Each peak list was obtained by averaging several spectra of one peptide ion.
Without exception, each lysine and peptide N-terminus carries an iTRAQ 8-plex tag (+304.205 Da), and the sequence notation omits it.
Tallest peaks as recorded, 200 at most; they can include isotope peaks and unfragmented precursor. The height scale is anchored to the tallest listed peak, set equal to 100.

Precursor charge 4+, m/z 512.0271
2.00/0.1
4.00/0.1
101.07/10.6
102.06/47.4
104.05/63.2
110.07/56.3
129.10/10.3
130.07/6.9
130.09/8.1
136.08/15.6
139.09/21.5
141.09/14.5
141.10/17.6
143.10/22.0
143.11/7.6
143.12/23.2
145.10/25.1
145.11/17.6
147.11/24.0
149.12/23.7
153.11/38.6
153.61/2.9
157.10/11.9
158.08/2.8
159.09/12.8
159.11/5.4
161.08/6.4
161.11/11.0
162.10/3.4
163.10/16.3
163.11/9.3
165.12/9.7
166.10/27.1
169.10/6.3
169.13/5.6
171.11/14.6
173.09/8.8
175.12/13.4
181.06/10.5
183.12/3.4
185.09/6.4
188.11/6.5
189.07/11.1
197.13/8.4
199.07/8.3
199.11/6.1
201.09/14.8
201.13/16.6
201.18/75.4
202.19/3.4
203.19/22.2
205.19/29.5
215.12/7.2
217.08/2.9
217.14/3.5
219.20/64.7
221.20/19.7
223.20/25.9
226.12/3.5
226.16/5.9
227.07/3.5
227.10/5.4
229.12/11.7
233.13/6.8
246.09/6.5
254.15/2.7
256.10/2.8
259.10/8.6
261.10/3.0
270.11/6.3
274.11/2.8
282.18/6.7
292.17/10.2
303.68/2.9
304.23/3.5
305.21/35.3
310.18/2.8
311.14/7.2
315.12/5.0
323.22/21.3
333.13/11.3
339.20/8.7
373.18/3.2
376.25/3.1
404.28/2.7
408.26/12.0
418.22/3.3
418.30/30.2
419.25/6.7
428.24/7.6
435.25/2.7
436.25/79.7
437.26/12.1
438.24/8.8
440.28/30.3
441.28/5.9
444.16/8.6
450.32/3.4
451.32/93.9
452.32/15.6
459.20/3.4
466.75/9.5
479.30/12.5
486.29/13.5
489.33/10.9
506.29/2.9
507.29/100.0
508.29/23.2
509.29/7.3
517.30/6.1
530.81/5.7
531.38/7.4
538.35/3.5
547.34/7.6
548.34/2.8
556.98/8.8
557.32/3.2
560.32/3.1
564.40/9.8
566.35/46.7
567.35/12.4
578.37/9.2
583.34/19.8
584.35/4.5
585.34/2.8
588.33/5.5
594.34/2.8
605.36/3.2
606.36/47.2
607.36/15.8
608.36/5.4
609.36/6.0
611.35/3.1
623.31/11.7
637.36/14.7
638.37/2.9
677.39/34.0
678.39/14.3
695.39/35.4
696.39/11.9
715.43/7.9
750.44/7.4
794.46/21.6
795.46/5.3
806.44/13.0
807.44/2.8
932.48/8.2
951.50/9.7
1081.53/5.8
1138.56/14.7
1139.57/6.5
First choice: MAVAESGMGIVEDK
Posterior probability: 99%
Modifications: only the fixed ones; Share of listed intensity explained: 40%; Backbone bonds with an ion: 11 of 13; Taxon: Escherichia coli
Fragment annotation: {"451.32": "y1", "226.16": "y1++", "566.35": "y2", "695.39": "y3", "794.46": "y4", "436.25": "b1", "507.29": "b2", "606.36": "b3", "677.39": "b4", "806.44": "b5", "1081.53": "b8", "1138.56": "b9", "548.34": "y2-H2O", "932.48": "b7-H2O", "408.26": "a1", "479.30": "a2", "578.37": "a3", "246.09": "internal GMG", "256.10": "internal ESG-H2O", "274.11": "internal ESG", "333.13": "internal SGMG", "102.06": "Imm-E", "104.05": "Imm-M", "305.21": "cleaved tag", "437.26": "b1 isotope", "452.32": "y1 isotope", "508.29": "b2 isotope", "509.29": "b2 2nd isotope", "567.35": "y2 isotope", "607.36": "b3 isotope", "608.36": "b3 2nd isotope", "678.39": "b4 isotope", "696.39": "y3 isotope", "795.46": "y4 isotope", "807.44": "b5 isotope", "1139.57": "b9 isotope"}

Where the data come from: Species sampled: Escherichia coli. Fragmentation was done with HCD.